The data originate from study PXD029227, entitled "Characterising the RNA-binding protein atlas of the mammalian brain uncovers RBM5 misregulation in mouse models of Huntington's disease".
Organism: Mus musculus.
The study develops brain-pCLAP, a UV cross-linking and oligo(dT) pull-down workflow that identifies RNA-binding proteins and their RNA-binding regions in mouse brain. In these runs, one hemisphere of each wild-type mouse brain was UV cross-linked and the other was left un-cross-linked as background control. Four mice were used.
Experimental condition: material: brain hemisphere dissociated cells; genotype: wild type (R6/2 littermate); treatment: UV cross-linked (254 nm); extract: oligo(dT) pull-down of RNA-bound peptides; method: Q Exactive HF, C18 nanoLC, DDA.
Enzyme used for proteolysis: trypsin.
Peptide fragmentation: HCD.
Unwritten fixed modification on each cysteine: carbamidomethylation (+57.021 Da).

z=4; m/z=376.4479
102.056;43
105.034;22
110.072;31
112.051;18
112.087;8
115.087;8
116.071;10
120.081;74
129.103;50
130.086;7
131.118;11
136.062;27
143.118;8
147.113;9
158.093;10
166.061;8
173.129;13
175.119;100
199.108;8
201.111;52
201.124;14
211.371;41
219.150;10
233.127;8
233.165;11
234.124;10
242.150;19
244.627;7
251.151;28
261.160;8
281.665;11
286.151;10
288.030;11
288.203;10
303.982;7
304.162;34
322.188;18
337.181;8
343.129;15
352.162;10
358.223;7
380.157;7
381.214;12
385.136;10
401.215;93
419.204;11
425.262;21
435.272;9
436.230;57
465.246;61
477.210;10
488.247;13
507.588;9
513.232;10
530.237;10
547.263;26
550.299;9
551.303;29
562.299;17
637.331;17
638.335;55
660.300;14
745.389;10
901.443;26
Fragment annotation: 175.119 y1 | 304.162 y2 | 401.215 y3 | 201.111 y3++ | 488.247 y4 | 244.627 y4++ | 242.150 b2 | 901.443 b8 | 158.093 y1-NH3 | 286.151 y2-H2O | 385.136 internal-PDDG | 102.056 immonium E | 112.087 immonium R-NH3 | 120.081 immonium F
Proposed peptide: IQFKPDDGISPER with an M+1 precursor
Chance of being right: 99%
PTMs: none
Calculated monoisotopic mass: 1500.7573 Da
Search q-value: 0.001
Organism: Mus musculus
Precursor neutral mass: 1501.762 Da (M+1 peak)